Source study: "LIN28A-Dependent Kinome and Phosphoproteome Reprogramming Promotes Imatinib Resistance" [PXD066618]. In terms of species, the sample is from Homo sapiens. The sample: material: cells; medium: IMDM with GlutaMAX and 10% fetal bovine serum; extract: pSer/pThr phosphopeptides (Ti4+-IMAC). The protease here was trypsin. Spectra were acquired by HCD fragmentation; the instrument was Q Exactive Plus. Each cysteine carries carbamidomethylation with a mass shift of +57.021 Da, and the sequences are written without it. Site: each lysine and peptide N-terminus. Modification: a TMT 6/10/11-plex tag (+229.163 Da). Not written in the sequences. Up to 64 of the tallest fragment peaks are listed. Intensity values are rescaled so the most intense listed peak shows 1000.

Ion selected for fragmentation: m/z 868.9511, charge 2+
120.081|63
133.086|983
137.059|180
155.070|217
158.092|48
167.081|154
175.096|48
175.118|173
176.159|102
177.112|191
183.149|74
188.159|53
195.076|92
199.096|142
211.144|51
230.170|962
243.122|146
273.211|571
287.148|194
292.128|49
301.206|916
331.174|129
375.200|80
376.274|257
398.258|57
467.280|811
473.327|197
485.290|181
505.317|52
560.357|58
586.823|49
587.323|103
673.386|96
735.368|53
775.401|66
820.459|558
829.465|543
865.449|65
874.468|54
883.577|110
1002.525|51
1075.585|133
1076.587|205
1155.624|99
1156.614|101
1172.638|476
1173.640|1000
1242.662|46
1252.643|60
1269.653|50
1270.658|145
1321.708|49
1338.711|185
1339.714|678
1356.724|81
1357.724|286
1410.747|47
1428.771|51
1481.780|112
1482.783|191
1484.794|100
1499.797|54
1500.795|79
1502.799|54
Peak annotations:
- y1, 175.12
- y7, 865.45
- y9, 1075.59
- y10, 1172.64
- y10^2+, 586.82
- b1, 301.21
- b2, 398.26
- y1-NH3, 158.09
- y12-H3PO4, 1338.71
- b3-H3PO4, 467.28
- a1, 273.21
- int QVF, 375.20
- immonium F, 120.08
- cleaved tag, 230.17
Peptide: APS[Phospho]PPLSQVFQTR (99%)
Mods: phosphorylation on S3
Monoisotopic mass: 1735.8861 Da
Backbone bonds with an ion: 6 of 12
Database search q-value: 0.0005
Protein match: Eukaryotic translation initiation factor 4E transporter (EIF4ENIF1, Q9NRA8)
Residues: 562-574
Measured neutral mass: 1735.888 Da
Residues whose order the peaks leave open: P5-L6, S7-T12